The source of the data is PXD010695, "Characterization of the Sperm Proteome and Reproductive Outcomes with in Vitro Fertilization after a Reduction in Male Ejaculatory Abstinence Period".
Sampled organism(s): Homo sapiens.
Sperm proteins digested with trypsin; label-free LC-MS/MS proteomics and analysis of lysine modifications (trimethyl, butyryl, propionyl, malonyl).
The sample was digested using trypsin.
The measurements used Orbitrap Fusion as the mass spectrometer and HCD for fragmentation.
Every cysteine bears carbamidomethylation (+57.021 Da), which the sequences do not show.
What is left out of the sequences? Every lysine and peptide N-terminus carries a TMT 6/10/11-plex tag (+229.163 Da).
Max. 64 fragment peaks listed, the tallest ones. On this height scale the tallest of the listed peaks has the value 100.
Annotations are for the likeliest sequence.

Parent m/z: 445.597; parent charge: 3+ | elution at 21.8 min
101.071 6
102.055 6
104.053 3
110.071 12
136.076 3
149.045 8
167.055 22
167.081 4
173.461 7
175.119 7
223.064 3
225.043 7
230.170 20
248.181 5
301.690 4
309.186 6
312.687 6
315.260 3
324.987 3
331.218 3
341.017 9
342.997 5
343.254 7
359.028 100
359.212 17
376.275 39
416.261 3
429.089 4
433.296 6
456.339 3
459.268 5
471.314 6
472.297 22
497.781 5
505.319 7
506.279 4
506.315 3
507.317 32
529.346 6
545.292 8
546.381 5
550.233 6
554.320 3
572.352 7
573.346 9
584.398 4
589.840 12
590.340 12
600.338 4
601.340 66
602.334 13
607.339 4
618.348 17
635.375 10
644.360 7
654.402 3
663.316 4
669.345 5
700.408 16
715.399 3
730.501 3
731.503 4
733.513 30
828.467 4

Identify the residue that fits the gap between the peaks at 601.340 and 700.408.
Between the peaks lies a gap of 99.068, matching valine (V), for which the residue mass is 99.068.

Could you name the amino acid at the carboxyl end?
Residue: lysine (K).

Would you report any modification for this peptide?
Modifications to report: none.

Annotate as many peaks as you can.
101.071 imm Q, 102.055 imm E, 104.053 imm M, 230.170 cleaved tag, 331.218 a(1), 359.212 b(1), 376.275 y(1), 472.297 b(2), 507.317 y(2), 573.346 a(3), 601.340 b(3), 618.348 y(3)-NH3, 635.375 y(3), 700.408 b(4), 828.467 b(5)

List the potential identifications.
EIEVQMK - 98%

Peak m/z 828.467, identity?
The ion at m/z 828.467 is b(5), corresponding to the first 5 residues (EIEVQ), charge 1+.

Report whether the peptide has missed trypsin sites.
Zero missed sites.

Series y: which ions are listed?
y1, y2 and y3.